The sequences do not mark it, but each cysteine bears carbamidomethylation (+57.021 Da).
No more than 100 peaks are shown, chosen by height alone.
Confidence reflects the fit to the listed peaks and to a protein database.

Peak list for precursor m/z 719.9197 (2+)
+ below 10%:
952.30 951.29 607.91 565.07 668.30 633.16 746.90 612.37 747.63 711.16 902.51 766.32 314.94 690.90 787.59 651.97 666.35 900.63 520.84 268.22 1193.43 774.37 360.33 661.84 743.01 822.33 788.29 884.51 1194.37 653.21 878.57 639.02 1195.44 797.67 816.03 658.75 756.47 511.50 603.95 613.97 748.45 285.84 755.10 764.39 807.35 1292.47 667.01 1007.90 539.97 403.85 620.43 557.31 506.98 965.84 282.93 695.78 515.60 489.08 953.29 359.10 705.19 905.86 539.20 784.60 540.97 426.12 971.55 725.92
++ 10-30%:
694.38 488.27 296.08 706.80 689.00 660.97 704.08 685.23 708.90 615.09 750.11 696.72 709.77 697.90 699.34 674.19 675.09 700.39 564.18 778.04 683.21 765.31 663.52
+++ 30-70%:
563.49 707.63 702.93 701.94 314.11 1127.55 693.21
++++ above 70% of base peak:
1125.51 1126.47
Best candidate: (ac)-ATVPGALIWEIVK
ID confidence: 99%
Modified residues: acetylation on the N-terminus; Chemical formula: C69H111N15O18; Calculated mass: 1437.8232 Da; Mass error: +1.2 ppm; Bond coverage: 8 of 12; Residues whose order the peaks leave open: T2-V3, P4-G5, V12-K13
Fragment assignments: 1125.51 [y10]; 1126.47 [y10 M+1]; 563.49 [y10^2]; 314.11 [b3]; 488.27 [y4]; 296.08 [b3-H2O]; 674.19 [y5]; 765.31 [b8]; 663.52 [y12^2]; 951.29 [b9]; 1193.43 [b11]; 1194.37 [b11 M+1]; 489.08 [y4 M+1]; 359.10 [y3]; 539.20 [b6]; 971.55 [y8]

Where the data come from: The proteins had been digested by trypsin. Fragmentation | CID. Fragment masses are of low resolution, good to about 0.5 m/z.